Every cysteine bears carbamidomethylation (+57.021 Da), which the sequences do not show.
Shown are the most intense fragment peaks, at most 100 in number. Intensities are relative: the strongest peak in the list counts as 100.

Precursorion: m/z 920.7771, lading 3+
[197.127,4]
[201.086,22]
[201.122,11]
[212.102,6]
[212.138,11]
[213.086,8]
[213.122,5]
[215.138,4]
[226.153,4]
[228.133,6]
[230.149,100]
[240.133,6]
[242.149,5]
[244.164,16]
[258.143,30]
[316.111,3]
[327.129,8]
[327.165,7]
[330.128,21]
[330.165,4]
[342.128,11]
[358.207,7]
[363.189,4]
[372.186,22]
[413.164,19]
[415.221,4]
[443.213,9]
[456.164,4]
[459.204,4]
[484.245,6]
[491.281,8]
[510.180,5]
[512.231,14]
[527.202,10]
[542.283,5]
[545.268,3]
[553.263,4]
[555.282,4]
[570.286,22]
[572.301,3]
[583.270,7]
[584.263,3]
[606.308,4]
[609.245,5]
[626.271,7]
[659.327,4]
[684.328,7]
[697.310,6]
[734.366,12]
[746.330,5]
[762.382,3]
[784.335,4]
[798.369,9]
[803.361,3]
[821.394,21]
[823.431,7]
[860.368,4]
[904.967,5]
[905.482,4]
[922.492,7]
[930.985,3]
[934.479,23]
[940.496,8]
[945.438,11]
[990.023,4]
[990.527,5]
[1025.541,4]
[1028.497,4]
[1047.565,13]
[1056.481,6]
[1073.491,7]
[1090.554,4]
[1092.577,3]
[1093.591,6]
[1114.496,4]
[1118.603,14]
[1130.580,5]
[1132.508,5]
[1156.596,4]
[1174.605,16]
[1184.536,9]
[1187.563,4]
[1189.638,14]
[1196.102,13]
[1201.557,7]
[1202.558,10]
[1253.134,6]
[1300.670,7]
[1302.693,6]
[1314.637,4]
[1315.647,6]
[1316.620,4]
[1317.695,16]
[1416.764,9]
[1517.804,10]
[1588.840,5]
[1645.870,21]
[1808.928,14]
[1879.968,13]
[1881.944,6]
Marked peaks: 201.086 b2, 226.153 y2-18, 244.164 y2, 330.128 b3, 358.207 y3, 443.213 b4, 542.283 b5, 553.263 y5-17, 570.286 y5, 684.328 y6, 798.369 y7, 945.438 y8, 1073.491 y9, 1184.536 y10-17, 1201.557 y10, 1202.558 y10 13C, 1314.637 y11, 1315.647 y11 13C
Sequence: AEEIVNSLGSDAM(+15.99)LLQQFNNPDNPK
Match confidence: firm, 99%
Theoretical neutral mass: 2759.3072 Da
Precursor error: +0.8 ppm
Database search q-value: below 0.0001
Source protein: Cysteine synthase (CysK, B7S487)
Location: 142-166
Protein's organism: Phaeodactylum tricornutum
Order taken from the database: A1-E2, N6-L14, P21-D22, P24-K25

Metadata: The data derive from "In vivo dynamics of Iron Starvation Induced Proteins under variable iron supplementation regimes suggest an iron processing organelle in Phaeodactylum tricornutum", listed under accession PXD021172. The origin of the sample is Phaeodactylum tricornutum. Sample conditions: material: cells. The enzyme used for digestion was trypsin. The mass spectrometer was Q Exactive Plus.